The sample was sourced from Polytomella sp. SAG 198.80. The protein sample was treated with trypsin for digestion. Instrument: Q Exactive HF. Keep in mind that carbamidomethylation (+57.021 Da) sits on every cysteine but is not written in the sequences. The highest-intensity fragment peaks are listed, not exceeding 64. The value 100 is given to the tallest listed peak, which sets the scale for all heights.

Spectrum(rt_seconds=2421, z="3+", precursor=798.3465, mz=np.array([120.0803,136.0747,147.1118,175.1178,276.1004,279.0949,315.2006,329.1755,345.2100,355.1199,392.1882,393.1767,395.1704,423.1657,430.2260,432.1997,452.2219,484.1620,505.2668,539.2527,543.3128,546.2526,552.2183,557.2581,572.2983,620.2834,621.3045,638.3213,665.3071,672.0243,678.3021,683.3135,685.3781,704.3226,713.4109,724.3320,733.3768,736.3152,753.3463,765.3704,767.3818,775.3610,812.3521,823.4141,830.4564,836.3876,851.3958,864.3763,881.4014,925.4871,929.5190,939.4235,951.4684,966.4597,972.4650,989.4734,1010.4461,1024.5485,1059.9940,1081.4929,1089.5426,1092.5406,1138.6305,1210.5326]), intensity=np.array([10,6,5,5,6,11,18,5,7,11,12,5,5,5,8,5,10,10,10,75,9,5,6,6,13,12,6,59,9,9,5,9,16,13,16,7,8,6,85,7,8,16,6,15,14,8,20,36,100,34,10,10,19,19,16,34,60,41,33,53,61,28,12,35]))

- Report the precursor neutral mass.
  Applying (m/z − 1.00728) × 3 yields 2392.018 Da.

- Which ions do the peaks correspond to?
  175.1178 y1+
452.2219 y3+
539.2527 y4+
638.3213 y5+
753.3463 y6+
881.4014 y7+
1010.4461 y8+
1081.4929 y9+
1210.5326 y10+
276.1004 b3+
423.1657 b4+
683.3135 b6+
939.4235 b8+
736.3152 y6-NH3+
864.3763 y7-NH3+
432.1997 y7-H2O++
552.2183 b5-H2O+
665.3071 b6-H2O+
395.1704 a4+
120.0803 immonium F
136.0747 immonium Y

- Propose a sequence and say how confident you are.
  {"SMGFFLQQDEEAEQDVSYNR": "99%"}

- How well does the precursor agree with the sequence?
  The expected m/z is 798.3499, making the error -4.2 ppm.

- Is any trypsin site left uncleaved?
  No, none.

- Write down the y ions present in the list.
  y1, y3, y4, y5, y6, y7, y8, y9 and y10.